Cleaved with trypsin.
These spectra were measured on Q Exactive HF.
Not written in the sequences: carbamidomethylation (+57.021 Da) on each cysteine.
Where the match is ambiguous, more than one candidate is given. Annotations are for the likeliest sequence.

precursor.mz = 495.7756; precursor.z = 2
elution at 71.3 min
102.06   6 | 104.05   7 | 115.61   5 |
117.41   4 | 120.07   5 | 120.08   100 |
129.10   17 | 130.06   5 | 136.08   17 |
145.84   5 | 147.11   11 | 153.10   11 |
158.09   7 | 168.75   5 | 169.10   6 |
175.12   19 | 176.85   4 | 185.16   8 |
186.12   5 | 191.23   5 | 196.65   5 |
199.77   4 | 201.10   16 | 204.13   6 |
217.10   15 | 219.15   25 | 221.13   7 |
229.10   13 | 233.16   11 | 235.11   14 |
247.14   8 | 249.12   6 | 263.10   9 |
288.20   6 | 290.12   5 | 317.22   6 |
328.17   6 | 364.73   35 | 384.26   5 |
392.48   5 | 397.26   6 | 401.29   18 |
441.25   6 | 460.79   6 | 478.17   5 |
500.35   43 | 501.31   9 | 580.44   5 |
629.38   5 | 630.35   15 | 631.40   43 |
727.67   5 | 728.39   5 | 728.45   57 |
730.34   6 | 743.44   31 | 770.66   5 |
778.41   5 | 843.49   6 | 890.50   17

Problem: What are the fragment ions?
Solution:
175.12,y1
288.20,y2
401.29,y3
500.35,y4
631.40,y5
728.45,y6
364.73,y6 2+
263.10,b2
158.09,y1-NH3
384.26,y3-NH3
235.11,a2
201.10,int PM-CO
229.10,int PM
328.17,int PMV
104.05,immonium M
120.08,immonium F

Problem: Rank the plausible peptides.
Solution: FDPMVLLR
Certainty: almost certain

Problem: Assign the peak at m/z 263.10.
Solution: Ion b2 is the peak at m/z 263.10: the first 2 residues (FD), charge 1+.

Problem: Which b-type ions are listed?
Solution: b2.

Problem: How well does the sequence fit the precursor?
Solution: Theoretical m/z = 495.7757, thus error = -0.2 ppm.

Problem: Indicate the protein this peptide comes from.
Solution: E3 ubiquitin-protein ligase rnf213-alpha-like (LOC116300627, A0A6P8IF88, Actinia tenebrosa), residues 3156 to 3163.